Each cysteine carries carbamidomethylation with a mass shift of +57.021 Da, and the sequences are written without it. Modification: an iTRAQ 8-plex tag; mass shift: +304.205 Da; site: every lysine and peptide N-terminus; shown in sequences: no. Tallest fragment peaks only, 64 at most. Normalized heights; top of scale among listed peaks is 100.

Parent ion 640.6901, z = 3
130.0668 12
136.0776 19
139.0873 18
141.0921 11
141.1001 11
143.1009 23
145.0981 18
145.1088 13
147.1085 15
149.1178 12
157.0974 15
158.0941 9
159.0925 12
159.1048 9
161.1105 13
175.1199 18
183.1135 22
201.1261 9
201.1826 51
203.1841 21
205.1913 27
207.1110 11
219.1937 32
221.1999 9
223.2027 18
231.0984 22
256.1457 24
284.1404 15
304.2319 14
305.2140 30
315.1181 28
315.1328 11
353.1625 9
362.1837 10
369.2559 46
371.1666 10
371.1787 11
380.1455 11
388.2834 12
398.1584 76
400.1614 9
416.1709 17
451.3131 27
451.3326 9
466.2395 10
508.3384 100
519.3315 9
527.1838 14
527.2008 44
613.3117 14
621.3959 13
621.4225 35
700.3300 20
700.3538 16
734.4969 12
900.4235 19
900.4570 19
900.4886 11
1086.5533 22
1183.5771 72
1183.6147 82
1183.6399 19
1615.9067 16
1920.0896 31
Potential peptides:
- KPWSLSFSFGR (confidence 99%)
Mods: only the fixed ones
Chemical formula: C77[13C]14H138N22[15N]2O21
Backbone bonds with an ion: 7 of 10
Neutral mass: 1919.048 Da
Fragment annotation: 158.09 y1-NH3 | 159.09 imm. W | 175.12 y1 | 305.21 cleaved tag | 362.18 y3-NH3 | 369.26 b1++ | 466.24 y4 | 613.31 y5 | 700.33 y6 | 900.46 y8 | 1086.55 y9 | 1183.58 y10 | 1920.09 p

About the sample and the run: Taxonomy: Arachis hypogaea. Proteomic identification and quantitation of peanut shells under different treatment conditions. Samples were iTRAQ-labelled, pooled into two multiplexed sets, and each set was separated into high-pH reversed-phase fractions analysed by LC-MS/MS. Conditions of this sample: run type: fraction series; material: shell; extract: high-pH reversed-phase peptide fraction; itraq channels: mixed treatment conditions. The digesting enzyme was trypsin. What were the spectra measured on? TripleTOF 5600.